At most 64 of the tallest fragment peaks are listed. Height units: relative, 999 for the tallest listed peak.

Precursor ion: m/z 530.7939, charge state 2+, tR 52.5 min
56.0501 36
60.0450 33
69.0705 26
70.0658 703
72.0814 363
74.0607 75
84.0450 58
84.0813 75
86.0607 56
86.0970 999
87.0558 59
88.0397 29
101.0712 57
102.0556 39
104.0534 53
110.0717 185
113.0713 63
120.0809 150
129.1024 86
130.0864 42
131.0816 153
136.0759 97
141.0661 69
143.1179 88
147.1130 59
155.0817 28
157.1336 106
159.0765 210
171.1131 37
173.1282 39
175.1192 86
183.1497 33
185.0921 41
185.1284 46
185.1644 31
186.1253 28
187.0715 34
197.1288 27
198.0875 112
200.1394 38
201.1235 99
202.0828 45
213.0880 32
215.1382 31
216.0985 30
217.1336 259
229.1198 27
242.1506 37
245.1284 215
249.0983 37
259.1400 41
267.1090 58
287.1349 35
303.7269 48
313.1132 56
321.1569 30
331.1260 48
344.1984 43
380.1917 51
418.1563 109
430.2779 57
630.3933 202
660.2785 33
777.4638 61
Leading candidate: DAPFVTALAR - 99%
Modifications: none | Elemental formula: C48H77N13O14 | Calculated mass: 1059.5713 Da | Precursor mass error: +1.8 ppm | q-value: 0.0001 | Residues whose order the peaks leave open: D1-A2, V5-T6, A7-A9
Explained peaks: 86.0970 = immonium L/I, 70.0658 = immonium P, 72.0814 = immonium V, 217.1336 = internal PF-28, 245.1284 = internal PF, 159.0765 = a2, 630.3933 = y6, 120.0809 = immonium F, 157.1336 = internal AL-28, 201.1235 = internal VT, 175.1192 = y1, 74.0607 = immonium T, 777.4638 = y7, 430.2779 = y4, 185.1284 = internal AL, 344.1984 = internal PFV, 173.1282 = internal VT-28, 187.0715 = b2, 88.0397 = a1

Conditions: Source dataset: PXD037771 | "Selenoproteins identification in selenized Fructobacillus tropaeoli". Source organism: Fructobacillus tropaeoli. Proteins were subjected to digestion with trypsin. Note that the data were acquired on Q Exactive HF with HCD fragmentation.